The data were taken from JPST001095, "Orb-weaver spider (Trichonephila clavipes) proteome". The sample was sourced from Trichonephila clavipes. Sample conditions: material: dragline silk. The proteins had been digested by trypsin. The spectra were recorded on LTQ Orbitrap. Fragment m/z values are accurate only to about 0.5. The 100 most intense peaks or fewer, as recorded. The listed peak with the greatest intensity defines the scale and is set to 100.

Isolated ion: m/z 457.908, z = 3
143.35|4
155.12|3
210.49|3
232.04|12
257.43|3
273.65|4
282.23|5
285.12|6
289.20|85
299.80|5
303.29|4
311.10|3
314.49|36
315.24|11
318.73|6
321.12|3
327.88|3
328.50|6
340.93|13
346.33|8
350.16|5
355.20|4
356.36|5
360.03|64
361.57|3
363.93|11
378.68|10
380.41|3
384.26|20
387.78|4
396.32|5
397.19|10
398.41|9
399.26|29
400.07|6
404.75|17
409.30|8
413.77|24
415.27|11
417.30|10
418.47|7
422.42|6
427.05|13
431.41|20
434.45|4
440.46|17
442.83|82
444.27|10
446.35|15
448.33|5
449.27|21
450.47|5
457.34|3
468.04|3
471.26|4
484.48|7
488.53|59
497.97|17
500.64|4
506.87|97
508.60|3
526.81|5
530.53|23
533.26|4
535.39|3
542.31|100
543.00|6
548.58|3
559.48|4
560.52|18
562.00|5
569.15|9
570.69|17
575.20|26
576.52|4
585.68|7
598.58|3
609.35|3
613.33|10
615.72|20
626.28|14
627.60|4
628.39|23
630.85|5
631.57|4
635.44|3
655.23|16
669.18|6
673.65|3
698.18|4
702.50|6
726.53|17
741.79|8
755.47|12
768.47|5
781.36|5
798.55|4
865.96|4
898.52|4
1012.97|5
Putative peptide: KAAGGAAAGAASGAAGGR
ID confidence: very strong, 99%
PTMs: none
Calculated monoisotopic mass: 1370.7015 Da
Intensity explained: 52%
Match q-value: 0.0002
Protein match: Spider silk-constituting element SpiCE-NMi1 (SpiCE-NMi1, A0A8X6WI55)
Observed mass: 1370.702 Da
Assigned peaks:
mz,ion
232.04,y2
289.20,y3
360.03,y4
363.93,b10^2
387.78,y10^2
399.26,b11^2
431.41,y5
442.83,b12^2
488.53,y6
497.97,b14-18^2
506.87,b14^2
542.31,b15^2
570.69,b16^2
575.20,y7
628.39,y8-18
655.23,b9
726.53,b10